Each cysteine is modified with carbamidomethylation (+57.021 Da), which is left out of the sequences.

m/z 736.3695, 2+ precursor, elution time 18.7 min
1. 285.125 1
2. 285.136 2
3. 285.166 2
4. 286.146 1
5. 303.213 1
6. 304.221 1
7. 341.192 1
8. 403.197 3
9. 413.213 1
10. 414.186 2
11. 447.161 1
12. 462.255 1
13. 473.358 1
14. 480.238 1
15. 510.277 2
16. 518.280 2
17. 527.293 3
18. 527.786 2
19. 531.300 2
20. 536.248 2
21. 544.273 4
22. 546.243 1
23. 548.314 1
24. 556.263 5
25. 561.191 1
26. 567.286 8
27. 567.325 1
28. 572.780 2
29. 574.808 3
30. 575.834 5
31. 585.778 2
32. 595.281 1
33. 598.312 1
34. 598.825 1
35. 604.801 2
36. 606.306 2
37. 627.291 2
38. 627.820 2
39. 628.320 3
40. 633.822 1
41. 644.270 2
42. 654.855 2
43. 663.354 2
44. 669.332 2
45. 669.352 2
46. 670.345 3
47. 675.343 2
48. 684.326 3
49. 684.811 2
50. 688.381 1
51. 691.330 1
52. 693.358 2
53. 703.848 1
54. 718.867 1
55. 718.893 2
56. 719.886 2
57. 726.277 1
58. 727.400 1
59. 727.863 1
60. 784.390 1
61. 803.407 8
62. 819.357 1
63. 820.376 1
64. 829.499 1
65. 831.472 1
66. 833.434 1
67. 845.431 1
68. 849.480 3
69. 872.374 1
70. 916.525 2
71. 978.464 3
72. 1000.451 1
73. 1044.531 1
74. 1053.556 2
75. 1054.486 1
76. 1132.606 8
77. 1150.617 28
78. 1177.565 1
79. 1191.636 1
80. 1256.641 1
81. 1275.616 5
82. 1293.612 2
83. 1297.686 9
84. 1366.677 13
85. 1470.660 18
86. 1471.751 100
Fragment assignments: 303.213 is y2 +KR, 688.381 is y5 +EQQ, 803.407 is y6 +D, 1053.556 is y8 +HI, 1150.617 is y9 +P, 1297.686 is y10 +F, 556.263 is b5, 669.332 is b6 +I, 518.280 is y8-H2O(2+), 1132.606 is y9-H2O, 567.286 is y9-NH3(2+), 1366.677 is y11-H2O, 684.326 is y11-NH3(2+), 727.863 is p-NH3(2+), 1471.751 is p
Putative peptide: SSFPHIDEQQKR
Conf.: confident
Bonds covered: 7 of 11
Precursor neutral mass: 1470.724 Da

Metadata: Sample organism: Arabidopsis thaliana. Experimental condition: material: seedlings; time: 10 days; extract: anti-GFP immunoprecipitation. The protein sample was treated with trypsin for digestion. Fragmentation was carried out by CID, with timsTOF Pro as the instrument.